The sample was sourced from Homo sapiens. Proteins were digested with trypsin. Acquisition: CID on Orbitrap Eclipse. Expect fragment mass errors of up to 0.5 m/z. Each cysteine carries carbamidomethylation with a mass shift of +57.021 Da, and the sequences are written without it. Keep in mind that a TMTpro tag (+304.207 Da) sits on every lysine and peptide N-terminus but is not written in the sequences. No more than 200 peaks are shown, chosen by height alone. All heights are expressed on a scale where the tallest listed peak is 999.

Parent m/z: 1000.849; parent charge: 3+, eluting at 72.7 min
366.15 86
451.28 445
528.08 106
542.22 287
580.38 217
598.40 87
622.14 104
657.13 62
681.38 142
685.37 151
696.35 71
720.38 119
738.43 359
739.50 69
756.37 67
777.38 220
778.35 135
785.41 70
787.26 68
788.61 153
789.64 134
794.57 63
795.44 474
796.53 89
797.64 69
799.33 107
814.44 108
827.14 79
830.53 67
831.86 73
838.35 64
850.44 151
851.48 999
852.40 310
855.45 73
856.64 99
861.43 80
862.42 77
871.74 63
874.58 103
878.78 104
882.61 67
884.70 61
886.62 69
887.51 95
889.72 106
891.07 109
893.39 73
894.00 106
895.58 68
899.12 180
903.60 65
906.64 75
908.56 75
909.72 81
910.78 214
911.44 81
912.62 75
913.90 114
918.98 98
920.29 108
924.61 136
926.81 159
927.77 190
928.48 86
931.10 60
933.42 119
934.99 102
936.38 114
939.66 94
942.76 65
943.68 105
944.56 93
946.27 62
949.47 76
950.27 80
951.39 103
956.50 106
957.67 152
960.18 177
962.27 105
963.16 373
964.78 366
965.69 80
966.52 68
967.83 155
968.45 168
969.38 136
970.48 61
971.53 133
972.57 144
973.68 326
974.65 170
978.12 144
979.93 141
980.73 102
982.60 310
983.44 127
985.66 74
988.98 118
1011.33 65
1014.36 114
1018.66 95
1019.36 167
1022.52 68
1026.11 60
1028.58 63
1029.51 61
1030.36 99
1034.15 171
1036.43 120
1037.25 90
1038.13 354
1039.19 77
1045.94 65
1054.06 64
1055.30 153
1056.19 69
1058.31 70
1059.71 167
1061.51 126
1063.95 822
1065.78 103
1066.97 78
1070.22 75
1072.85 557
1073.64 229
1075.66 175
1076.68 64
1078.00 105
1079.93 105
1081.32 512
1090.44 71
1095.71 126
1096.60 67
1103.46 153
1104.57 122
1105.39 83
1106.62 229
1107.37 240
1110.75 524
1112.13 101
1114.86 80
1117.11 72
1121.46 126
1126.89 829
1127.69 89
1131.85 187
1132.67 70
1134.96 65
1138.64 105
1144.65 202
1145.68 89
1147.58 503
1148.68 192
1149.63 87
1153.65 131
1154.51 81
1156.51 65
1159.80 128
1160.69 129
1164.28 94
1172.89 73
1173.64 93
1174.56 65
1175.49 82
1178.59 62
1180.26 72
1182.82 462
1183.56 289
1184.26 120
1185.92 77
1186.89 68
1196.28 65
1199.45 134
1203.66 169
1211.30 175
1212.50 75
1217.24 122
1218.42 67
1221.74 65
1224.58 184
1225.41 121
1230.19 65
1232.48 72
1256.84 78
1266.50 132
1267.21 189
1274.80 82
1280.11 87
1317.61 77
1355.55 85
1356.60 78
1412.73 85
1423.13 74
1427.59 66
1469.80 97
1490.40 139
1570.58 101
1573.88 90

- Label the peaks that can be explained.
  451.28 -> y1+, 580.38 -> y2+, 681.38 -> y3+, 738.43 -> y4+, 795.44 -> y5+, 814.44 -> y12++, 927.77 -> y14++, 1075.66 -> y17++, 851.48 -> b5+, 1147.58 -> b8+, 1573.88 -> b12+, 973.68 -> b15++, 1038.13 -> b16++, 1160.69 -> b19++, 1211.30 -> b20++, 908.56 -> y6-H2O+, 964.78 -> b15-H2O++, 720.38 -> b4-H2O+ or y4-H2O+, 739.50 -> y4+ M+1, 796.53 -> y5+ M+1, 852.40 -> b5+ M+1, 1148.68 -> b8+ M+1

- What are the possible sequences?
  1. SM[+15.9949]QALPAQPESLCIVEMGGTEK [98%]

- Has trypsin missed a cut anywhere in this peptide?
  Missed sites: 0.